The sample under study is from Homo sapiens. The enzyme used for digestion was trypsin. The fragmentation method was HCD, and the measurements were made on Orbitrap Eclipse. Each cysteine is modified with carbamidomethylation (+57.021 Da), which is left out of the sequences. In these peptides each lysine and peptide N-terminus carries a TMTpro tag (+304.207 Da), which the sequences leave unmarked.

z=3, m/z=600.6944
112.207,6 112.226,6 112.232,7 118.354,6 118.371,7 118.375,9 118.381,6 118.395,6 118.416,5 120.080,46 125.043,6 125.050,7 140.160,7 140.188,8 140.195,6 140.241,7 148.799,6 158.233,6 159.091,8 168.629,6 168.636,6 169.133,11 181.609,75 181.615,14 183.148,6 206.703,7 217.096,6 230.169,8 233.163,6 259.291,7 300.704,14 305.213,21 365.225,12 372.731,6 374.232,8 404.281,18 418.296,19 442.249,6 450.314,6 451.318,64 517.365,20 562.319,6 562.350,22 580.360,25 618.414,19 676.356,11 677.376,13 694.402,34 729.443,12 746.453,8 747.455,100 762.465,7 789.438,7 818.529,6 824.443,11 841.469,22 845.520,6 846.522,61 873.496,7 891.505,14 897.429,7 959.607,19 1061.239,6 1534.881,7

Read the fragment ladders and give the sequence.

Precursor m/z 600.6944 at 3+ works out to 1799.061 Da neutral mass.

Reading from the C-terminal end, the y series starts at water plus a proton (19.018):
y1 451.318: +432.300 = K(+304.21)
y2 580.360: +129.042 = E
y3 694.402: +114.042 = N
y4 841.469: +147.067 = F
Difference between MH+ and the last y ion: 958.60 = an open gap

Stepping through the b ions from the N-terminus, beginning from a proton (1.007):
b1 404.281: +403.274 = V with the terminal +304.21
b2 517.365: +113.084 = L/I
b3 618.414: +101.049 = T
b4 747.455: +129.041 = E
b5 846.522: +99.067 = V
b6 959.607: +113.085 = L/I

Result: VLTEVLFNEK, 1799.069 Da (calculated). Telling L from I takes more than these masses.

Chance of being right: 0.99
What each peak is: immonium F at 120.080, whole tag at 305.213, b1 at 404.281, y1 at 451.318, b2 at 517.365, y2-H2O at 562.350, y2 at 580.360, b3 at 618.414, y3-NH3 at 677.376, y3 at 694.402, b4-H2O at 729.443, b4 at 747.455, a5 at 818.529, y4-NH3 at 824.443, y4 at 841.469, b5 at 846.522, b6 at 959.607